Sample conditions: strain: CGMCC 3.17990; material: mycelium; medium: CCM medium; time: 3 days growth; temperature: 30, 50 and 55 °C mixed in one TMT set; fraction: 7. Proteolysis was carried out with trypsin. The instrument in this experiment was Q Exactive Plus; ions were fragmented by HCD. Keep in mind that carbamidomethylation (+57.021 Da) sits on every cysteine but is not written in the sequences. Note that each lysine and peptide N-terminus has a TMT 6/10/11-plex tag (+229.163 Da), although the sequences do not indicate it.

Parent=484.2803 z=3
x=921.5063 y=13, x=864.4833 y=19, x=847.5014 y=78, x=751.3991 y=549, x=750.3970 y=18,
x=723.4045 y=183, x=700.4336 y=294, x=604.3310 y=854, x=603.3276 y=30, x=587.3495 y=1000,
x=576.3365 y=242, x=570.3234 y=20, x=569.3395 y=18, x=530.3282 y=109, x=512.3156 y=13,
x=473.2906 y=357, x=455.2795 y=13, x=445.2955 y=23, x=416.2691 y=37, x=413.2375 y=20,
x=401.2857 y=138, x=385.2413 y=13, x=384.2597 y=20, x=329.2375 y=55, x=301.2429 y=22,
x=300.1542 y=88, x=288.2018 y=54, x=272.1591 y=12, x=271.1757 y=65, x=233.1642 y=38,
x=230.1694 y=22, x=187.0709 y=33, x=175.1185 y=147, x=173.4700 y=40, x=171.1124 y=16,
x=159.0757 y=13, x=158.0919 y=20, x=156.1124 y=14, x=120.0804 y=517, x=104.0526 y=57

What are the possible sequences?
VSGMFLGEILR (99%)

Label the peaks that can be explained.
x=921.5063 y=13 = b7, x=864.4833 y=19 = b6, x=847.5014 y=78 = y7, x=751.3991 y=549 = b5, x=750.3970 y=18 = none,
x=723.4045 y=183 = a5, x=700.4336 y=294 = y6, x=604.3310 y=854 = b4, x=603.3276 y=30 = none, x=587.3495 y=1000 = y5,
x=576.3365 y=242 = a4, x=570.3234 y=20 = y5-NH3, x=569.3395 y=18 = y5-H2O, x=530.3282 y=109 = y4, x=512.3156 y=13 = y4-H2O,
x=473.2906 y=357 = b3, x=455.2795 y=13 = b3-H2O, x=445.2955 y=23 = a3, x=416.2691 y=37 = b2, x=413.2375 y=20 = LGEI internal,
x=401.2857 y=138 = y3, x=385.2413 y=13 = none, x=384.2597 y=20 = y3-NH3, x=329.2375 y=55 = b1, x=301.2429 y=22 = a1,
x=300.1542 y=88 = LGE internal, x=288.2018 y=54 = y2, x=272.1591 y=12 = none, x=271.1757 y=65 = y2-NH3, x=233.1642 y=38 = none,
x=230.1694 y=22 = cleaved tag, x=187.0709 y=33 = GE internal, x=175.1185 y=147 = y1, x=173.4700 y=40 = none, x=171.1124 y=16 = LG internal,
x=159.0757 y=13 = GE-CO internal, x=158.0919 y=20 = y1-NH3, x=156.1124 y=14 = none, x=120.0804 y=517 = immonium F, x=104.0526 y=57 = immonium M